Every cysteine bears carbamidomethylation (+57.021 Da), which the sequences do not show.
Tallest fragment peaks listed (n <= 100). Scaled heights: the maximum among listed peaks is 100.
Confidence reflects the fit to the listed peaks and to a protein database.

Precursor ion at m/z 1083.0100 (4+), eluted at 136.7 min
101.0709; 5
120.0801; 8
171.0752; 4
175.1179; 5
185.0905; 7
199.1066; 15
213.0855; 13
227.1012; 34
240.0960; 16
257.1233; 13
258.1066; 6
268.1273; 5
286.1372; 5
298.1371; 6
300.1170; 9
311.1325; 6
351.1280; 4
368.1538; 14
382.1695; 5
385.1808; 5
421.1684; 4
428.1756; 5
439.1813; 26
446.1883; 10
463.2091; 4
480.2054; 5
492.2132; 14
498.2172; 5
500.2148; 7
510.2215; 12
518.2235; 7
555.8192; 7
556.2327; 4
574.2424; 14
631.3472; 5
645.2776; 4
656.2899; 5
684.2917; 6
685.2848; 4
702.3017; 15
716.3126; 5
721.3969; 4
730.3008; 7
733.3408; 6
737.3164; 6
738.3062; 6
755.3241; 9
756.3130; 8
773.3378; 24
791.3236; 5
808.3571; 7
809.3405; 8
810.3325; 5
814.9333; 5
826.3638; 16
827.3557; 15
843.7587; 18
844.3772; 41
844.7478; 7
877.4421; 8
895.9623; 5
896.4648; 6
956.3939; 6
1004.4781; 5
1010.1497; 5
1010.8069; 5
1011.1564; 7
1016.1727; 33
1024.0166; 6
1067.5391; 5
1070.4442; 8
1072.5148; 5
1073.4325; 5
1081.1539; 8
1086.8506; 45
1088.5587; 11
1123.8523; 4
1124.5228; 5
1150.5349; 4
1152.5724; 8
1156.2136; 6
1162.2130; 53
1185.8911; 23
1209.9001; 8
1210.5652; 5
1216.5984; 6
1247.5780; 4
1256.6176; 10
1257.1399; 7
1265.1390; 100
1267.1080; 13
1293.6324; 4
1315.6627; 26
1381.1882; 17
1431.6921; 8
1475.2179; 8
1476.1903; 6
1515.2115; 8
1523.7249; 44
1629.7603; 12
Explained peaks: 1265.1390 is y19^2+; 1162.2130 is y28^3+; 1086.8506 is y26^3+; 1523.7249 is y24^2+; 844.3772 is b8; 227.1012 is int. PE; 1016.1727 is y24^3+; 1315.6627 is y20^2+; 439.1813 is int. PEPD; 773.3378 is b7; 1185.8911 is y29^3+; 843.7587 is y19^3+; 1381.1882 is y21^2+; 240.0960 is int. EQ-18; 826.3638 is b8-18; 199.1066 is int. TP; 827.3557 is b8-17; 702.3017 is b6; 574.2424 is b5; 257.1233 is int. QQ; 213.0855 is int. PD; 1629.7603 is y26^2+; 1256.6176 is y19-17^2+; 446.1883 is b4; 300.1170 is b3-18; 755.3241 is b7-18; 1152.5724 is y17^2+; 756.3130 is b7-17; 1475.2179 is y23^2+; 1431.6921 is y22^2+; 877.4421 is y20^3+; 1515.2115 is y24-17^2+; 185.0905 is int. PS; 518.2235 is int. PSTMT; 1024.0166 is y15^2+; 258.1066 is int. EQ; 684.2917 is b6-18; 896.4648 is y13^2+ 13C; 1216.5984 is y18^2+; 298.1371 is int. APE; 175.1179 is y1; 268.1273 is int. PST-18; 385.1808 is int. QQQ; 286.1372 is int. PST; 631.3472 is y5; 498.2172 is int. PDPST; 428.1756 is b4-18; 101.0709 is imm. Q; 895.9623 is y13^2+; 171.0752 is b2-18; 721.3969 is y11^2+; 685.2848 is b6-17; 556.2327 is b5-18
Sequence: STEQQQAAPEPDPSTMTPQEQQQYWYRQHLLSLQQR via the M+1 peak, high, 90%
Cleavages seen: 19 of 35; Taxon: Homo sapiens; Measured neutral mass: 4328.011 Da (M+1 peak); Order not fixed by the main ion series: S1-Q4, P9-E10, P11-D12, E20-Q21, Y24-W25, Y26-L31, S32-Q35

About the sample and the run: Sample source (organism): Homo sapiens. The sample was digested using trypsin. Precursors were fragmented using HCD.